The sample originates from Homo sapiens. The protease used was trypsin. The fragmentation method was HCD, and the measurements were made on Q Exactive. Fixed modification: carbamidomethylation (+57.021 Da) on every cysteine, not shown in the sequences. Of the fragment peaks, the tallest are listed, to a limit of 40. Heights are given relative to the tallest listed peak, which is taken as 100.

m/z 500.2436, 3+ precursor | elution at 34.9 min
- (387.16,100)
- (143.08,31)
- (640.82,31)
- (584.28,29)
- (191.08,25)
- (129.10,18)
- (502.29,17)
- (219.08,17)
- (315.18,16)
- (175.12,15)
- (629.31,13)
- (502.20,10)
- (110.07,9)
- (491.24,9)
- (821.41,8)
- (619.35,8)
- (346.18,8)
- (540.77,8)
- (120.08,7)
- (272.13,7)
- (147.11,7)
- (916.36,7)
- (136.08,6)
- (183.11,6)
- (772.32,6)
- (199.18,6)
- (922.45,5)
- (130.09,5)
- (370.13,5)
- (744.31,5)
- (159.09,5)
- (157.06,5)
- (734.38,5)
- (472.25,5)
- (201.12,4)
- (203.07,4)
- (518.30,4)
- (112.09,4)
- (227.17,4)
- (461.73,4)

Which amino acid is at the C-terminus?
Arginine, i.e. R.

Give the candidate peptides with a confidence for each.
1. SMISSATSDTGSAKR (0.99)

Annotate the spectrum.
640.82 y13++ | 584.28 y12++ | 191.08 a2+ | 219.08 b2+ | 175.12 y1+ | 821.41 y8+ | 619.35 y6+ | 540.77 y11++ | 922.45 y9+ | 734.38 y7+ | 518.30 y5+ | 112.09 imm. R-NH3 | 461.73 y9++

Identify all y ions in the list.
y1, y5, y6, y7, y8, y9, y11, y12 and y13.

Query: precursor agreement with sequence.
Calculation gives m/z 500.2437, hence an error of -0.2 ppm.